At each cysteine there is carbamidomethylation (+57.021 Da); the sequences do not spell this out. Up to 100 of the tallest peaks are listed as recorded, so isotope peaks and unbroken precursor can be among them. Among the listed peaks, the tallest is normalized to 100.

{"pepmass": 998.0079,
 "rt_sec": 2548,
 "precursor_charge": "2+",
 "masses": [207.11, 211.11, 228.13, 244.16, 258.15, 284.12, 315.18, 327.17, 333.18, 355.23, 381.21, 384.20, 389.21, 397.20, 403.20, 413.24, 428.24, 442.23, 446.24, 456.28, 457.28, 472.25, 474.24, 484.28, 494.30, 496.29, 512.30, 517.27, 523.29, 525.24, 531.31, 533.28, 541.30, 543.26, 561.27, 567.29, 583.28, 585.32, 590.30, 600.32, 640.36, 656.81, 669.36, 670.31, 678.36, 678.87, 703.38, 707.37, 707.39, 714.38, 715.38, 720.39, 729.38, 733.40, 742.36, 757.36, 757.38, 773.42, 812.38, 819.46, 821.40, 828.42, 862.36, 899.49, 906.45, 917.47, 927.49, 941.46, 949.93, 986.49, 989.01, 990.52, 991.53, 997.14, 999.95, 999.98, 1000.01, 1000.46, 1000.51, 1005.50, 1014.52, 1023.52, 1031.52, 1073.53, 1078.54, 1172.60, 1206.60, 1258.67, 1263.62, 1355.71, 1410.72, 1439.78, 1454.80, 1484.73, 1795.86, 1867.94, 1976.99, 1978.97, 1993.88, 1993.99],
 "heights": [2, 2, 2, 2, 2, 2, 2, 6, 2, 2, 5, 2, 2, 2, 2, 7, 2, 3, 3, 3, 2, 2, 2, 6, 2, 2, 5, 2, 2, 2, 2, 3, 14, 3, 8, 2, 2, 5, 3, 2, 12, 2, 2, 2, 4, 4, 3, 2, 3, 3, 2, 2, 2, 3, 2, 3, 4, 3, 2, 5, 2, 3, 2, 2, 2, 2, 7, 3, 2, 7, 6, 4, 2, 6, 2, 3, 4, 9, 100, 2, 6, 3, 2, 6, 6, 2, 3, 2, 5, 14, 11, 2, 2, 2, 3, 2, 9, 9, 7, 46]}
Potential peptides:
1) ALGLETFGQSGDLPDLYAK | 0.90
Mass error: +0.8 ppm
Matched intensity: 13%
Protein match: Pyruvate dehydrogenase E1 component (CCNA_01263, A0A0H3C7Q0)
Location: 749-767
Species: Caulobacter vibrioides
Explained peaks:
b10-H2O	986.49
precursor-H2O²⁺	989.01
b5	484.28
y10	1078.54
y7	819.46
y3	381.21
b6	585.32
y12	1263.62
y11	1206.60
a5	456.28
b7-H2O	714.38
y4	494.30
b4	355.23
b7-H2O M+1	715.38
b9	917.47
y15-NH3²⁺	812.38
Likely also present: VQVDVVPPPGFSSDLPTLK (2+), giving b4 442.23, b5 541.30, b6 640.36, y12 1258.67, y13 1355.71

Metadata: This one is from Caulobacter vibrioides NA1000. Recorded for this sample: strain: NA1000; material: whole cells. The digest was prepared with trypsin. The instrument in this experiment was timsTOF Pro.